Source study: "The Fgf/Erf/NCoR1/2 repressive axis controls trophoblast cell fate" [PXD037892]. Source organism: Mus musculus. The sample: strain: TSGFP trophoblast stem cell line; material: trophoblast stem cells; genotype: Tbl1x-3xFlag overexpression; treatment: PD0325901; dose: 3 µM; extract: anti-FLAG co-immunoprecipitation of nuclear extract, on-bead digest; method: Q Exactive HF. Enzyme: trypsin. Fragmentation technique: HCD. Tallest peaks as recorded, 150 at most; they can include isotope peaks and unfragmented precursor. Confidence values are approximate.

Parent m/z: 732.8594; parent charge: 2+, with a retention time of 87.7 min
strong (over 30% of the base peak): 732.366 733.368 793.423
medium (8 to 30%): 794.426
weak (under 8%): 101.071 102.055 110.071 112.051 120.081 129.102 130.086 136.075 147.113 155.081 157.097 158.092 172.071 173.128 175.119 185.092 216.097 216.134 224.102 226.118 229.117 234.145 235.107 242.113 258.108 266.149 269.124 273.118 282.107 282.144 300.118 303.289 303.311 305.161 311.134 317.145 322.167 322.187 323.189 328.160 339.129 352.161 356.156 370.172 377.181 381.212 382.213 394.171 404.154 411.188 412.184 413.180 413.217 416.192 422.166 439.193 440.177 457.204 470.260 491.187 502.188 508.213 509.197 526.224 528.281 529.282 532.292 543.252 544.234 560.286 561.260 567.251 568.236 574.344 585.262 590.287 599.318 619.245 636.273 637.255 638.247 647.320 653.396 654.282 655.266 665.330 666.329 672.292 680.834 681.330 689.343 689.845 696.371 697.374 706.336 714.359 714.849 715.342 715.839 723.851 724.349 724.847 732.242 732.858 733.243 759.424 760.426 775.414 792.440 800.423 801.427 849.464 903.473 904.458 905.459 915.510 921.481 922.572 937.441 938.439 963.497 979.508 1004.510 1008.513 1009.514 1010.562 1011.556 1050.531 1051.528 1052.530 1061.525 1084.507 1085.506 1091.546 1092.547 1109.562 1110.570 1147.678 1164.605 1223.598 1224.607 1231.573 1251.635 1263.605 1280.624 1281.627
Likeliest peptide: SPGNTSQPPAFFSK
Conf.: 99%
Intensity explained: 47%
Bonds covered: 13 of 13
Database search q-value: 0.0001
Protein's organism: Mus musculus
Observed mass: 1463.704 Da
Order taken from the database: none
Annotation:
147.11  y1
234.15  y2
381.21  y3
528.28  y4
599.32  y5
696.37  y6
793.42  y7
921.48  y8
1008.51  y9
1109.56  y10
1223.60  y11
1280.62  y12
689.34  y13++
185.09  b2
242.11  b3
356.16  b4
457.20  b5
544.23  b6
672.29  b7
937.44  b10
1084.51  b11
1231.57  b12
129.10  y1-H2O
130.09  y1-NH3
216.13  y2-H2O
775.41  y7-H2O
903.47  y8-H2O
904.46  y8-NH3
1091.55  y10-H2O
1263.61  y12-NH3
680.83  y13-NH3++
224.10  b3-H2O
339.13  b4-NH3
439.19  b5-H2O
440.18  b5-NH3
526.22  b6-H2O
654.28  b7-H2O
655.27  b7-NH3
157.10  a2
328.16  a4
723.85  precursor-H2O++
724.35  precursor-NH3++
732.86  precursor++
155.08  PG internal
172.07  GN internal
216.10  NT internal
226.12  QP internal
235.11  FS internal
266.15  PPA internal
269.12  PGN internal
273.12  GNT internal
317.15  TSQ internal
370.17  PGNT internal
413.22  PPAF internal
560.29  PPAFF internal
585.26  PGNTSQ internal
647.32  PPAFFS internal
101.07  Imm-Q
120.08  Imm-F
382.21  y3 isotope
529.28  y4 isotope
681.33  y13-NH3++ isotope
689.85  y13++ isotope
697.37  y6 isotope
724.85  precursor-NH3++ isotope
794.43  y7 isotope
905.46  y8-NH3 isotope
938.44  b10 isotope
1009.51  y9 isotope
1085.51  b11 isotope
1092.55  y10-H2O isotope
1110.57  y10 isotope
1224.61  y11 isotope
1281.63  y12 isotope